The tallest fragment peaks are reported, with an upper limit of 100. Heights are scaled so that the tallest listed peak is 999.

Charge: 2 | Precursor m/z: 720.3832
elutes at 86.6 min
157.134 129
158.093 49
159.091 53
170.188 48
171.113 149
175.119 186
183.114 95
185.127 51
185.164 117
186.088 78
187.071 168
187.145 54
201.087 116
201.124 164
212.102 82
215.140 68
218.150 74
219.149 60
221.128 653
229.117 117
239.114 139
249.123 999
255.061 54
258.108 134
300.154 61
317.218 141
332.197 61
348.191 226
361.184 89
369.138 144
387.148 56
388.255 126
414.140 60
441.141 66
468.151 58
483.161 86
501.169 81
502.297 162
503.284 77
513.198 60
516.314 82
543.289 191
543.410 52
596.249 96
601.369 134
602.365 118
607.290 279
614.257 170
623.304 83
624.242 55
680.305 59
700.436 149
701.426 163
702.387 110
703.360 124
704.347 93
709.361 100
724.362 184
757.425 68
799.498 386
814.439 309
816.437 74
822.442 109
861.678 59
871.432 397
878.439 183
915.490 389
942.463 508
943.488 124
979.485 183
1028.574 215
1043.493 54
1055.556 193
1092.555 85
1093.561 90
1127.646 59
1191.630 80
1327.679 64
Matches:
* TFVLTGTLPTM[+15.9949]SR: 0.99
PTMs: oxidation on M11
Elemental formula: C63H106N16O20S
Calculated mass: 1438.7490 Da
Mass error: +2.0 ppm
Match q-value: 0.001
Measured neutral mass: 1438.752 Da
Peaks accounted for: y1-NH3 (158.09); y1 (175.12); a2 (221.13); b2 (249.12); b3 (348.19); y5-CH4SO (543.29); y5 (607.29); b7-H2O (702.39); y7-CH4SO (757.43); y8-CH4SO (814.44); y8 (878.44); y9-CH4SO (915.49); y9 (979.49); y10-CH4SO (1028.57); y11-CH4SO (1127.65); y11 (1191.63)

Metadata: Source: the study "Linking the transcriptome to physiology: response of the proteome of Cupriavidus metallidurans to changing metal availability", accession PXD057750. The sample was obtained from Cupriavidus metallidurans CH34. Conditions of this sample: medium: Tris-buffered mineral salt medium with sodium gluconate. Protease: trypsin. Fragmentation was carried out by HCD, with Orbitrap Exploris 480 as the instrument.